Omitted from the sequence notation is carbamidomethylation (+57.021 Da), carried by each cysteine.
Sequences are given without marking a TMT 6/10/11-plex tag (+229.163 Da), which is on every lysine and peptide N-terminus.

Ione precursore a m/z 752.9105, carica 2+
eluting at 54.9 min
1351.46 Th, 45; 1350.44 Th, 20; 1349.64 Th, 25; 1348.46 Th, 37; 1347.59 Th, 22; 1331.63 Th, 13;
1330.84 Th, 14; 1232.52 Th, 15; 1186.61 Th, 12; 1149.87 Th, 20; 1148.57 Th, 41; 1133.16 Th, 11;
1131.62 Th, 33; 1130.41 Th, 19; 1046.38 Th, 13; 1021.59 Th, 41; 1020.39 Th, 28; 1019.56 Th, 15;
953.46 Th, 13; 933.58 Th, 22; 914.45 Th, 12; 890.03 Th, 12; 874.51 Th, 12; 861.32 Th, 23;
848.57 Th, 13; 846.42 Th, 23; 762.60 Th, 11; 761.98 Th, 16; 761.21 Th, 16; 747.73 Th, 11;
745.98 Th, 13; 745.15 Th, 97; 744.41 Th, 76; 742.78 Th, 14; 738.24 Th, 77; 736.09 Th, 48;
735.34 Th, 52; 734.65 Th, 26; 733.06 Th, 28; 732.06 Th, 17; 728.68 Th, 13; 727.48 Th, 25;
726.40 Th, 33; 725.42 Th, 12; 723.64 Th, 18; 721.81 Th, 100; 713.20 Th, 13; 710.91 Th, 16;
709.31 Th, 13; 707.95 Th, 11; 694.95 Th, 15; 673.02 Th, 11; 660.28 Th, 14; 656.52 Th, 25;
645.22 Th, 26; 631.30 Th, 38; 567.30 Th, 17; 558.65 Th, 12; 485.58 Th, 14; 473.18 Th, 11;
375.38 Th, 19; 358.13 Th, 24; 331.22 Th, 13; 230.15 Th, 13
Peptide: QQSGMLGNSVVR (90%)
Mods: only the fixed ones | Formula: C59[13C]4H110N19[15N]O20S | Monoisotopic mass: 1503.8031 Da | Error: +2.3 ppm | Backbone bonds with an ion: 5 of 11 | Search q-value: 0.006 | Protein: Dedicator of cytokinesis protein 9 (Dock9, Q8BIK4) | Measured neutral mass: 1503.806 Da
Annotation:
358.13,b1
631.30,y6
744.41,y7
761.21,b5
874.51,b6
914.45,b7-NH3 or y9-H2O
1019.56,y10
1330.84,b11

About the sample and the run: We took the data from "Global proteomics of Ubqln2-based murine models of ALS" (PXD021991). Species in the dataset: Homo sapiens and Mus musculus. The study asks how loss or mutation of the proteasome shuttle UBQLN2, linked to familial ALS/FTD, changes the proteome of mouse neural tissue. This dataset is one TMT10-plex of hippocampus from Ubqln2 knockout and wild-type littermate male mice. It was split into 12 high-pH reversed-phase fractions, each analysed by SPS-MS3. Digest: trypsin. For these spectra the fragmentation method was CID. Low-resolution MS/MS; allow 0.5 m/z on fragment masses.